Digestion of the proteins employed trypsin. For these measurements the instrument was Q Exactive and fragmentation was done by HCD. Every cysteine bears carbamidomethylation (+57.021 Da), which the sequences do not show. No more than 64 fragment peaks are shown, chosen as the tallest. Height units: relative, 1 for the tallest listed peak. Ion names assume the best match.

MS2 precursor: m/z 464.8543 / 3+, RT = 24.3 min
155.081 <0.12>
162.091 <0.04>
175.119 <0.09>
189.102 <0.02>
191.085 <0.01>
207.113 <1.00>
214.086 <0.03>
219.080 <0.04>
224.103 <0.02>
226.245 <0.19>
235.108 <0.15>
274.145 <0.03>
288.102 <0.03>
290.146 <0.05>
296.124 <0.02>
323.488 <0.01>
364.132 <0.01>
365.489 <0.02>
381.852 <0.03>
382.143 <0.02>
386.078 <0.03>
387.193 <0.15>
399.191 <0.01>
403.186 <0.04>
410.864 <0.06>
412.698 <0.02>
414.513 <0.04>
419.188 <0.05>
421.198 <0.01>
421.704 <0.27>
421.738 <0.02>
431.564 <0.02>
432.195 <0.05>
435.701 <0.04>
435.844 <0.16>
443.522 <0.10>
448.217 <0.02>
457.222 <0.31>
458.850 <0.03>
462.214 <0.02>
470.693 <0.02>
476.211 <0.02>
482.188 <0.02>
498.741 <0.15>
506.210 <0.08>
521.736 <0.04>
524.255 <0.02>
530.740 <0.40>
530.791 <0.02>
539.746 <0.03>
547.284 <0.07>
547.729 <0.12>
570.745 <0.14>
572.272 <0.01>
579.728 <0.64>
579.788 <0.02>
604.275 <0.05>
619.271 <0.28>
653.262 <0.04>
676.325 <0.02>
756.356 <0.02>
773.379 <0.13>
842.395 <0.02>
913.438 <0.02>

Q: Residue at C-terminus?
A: That is arginine (R).

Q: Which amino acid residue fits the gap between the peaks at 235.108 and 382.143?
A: Spacing 147.035 -> methionine (M) with oxidation, residue mass 147.035.

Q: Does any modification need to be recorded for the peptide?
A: Yes. To be listed: oxidation on M3 and phosphorylation on S5.

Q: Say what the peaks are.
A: 175.119 y1; 191.085 internal M[Oxidation]A-CO; 207.113 a2; 219.080 internal M[Oxidation]A; 235.108 b2; 274.145 y4^2+; 290.146 y2; 364.132 b3-H2O; 382.143 b3; 386.078 internal M[Oxidation]AS[Phospho]; 387.193 y6^2+; 419.188 y3; 421.704 y7-H3PO4^2+; 432.195 p-H3PO4^3+; 435.844 y10^3+; 443.522 p-CH4SO^3+; 457.222 y8-H3PO4^2+; 458.850 p-H2O^3+; 470.693 y7^2+; 506.210 y8^2+; 530.740 y9-H3PO4^2+; 547.284 y4; 547.729 y9-CH4SO^2+; 579.728 y9^2+; 604.275 y10-H3PO4^2+; 653.262 y10^2+; 676.325 y5; 756.356 y6-NH3; 773.379 y6; 842.395 y7-H3PO4; 913.438 y8-H3PO4

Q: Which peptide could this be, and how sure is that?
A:
1. SFM[Oxidation]AS[Phospho]PEKEDR 99%